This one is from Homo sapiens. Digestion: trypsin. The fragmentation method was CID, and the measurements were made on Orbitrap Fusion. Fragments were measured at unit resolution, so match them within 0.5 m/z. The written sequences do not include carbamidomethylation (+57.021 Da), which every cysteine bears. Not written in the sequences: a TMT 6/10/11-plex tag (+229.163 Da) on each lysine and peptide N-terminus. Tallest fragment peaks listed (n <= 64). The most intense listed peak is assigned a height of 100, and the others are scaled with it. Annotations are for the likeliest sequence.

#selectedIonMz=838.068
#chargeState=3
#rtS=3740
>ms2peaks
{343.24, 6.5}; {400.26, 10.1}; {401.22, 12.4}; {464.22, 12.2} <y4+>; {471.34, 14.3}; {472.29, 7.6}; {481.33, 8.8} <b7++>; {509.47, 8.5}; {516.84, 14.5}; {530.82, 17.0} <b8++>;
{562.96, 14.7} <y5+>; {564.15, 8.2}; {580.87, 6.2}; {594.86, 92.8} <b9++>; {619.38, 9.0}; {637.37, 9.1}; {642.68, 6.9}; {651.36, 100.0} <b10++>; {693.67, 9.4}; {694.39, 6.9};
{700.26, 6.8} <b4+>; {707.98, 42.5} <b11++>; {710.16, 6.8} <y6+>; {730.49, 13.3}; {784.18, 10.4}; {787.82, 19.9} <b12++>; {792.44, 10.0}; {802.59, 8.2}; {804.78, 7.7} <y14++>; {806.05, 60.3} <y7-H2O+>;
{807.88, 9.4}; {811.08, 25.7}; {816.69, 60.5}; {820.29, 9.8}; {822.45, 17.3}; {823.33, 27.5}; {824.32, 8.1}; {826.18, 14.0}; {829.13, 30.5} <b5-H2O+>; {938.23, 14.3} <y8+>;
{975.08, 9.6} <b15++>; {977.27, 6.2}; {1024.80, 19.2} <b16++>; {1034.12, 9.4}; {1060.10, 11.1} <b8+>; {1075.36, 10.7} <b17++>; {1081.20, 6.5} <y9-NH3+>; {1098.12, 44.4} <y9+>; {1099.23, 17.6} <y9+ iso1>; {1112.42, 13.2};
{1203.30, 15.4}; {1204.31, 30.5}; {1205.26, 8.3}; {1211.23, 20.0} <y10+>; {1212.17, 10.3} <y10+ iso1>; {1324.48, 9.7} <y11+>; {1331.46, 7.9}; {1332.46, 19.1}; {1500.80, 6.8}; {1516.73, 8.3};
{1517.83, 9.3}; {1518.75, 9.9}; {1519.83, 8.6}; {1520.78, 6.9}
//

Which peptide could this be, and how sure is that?
AFHDM[Oxidation]GGVQLICNNM[Oxidation]VTSTR, probability 0.99